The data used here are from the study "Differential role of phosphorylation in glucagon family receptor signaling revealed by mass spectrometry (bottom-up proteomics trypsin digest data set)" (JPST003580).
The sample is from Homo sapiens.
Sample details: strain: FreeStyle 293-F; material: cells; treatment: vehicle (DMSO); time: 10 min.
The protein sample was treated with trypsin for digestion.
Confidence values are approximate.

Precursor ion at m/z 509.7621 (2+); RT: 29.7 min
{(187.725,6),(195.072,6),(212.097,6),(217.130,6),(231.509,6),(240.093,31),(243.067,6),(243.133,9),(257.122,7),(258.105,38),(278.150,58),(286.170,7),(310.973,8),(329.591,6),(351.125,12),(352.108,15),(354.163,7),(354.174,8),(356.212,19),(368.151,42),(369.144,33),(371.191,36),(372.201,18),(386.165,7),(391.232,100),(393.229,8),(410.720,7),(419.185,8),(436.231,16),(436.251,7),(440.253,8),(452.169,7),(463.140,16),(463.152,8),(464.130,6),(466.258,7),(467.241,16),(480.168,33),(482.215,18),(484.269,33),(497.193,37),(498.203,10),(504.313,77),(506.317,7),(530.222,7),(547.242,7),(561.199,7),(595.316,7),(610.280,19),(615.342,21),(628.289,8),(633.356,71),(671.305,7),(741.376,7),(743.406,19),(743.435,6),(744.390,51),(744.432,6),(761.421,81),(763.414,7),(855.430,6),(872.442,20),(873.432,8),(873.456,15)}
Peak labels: 240.093: b2-18, 243.133: internal EL, 257.122: internal QQ, 258.105: b2, 278.150: y2, 356.212: internal ELL, 368.151: b3-18, 369.144: b3-17, 371.191: internal QEL, 372.201: y6-18^2+, 386.165: b3, 391.232: y3, 436.231: y7-18^2+, 484.269: internal QELL, 497.193: b4-18, 504.313: y4, 610.280: b5-18, 615.342: y5-18, 628.289: b5, 633.356: y5, 741.376: b6, 743.406: y6-18, 744.390: y6-17, 761.421: y6, 872.442: y7-17
Proposed peptide: EQQELLMK
How sure: 0.99
Competing matches: nothing close
Mods: none
Elemental formula: C43H75N11O15S
Calculated mass: 1017.5165 Da
Protein match: WD repeat and HMG-box DNA-binding protein 1 (WDHD1, O75717)
Organism: Homo sapiens
Observed mass: 1017.510 Da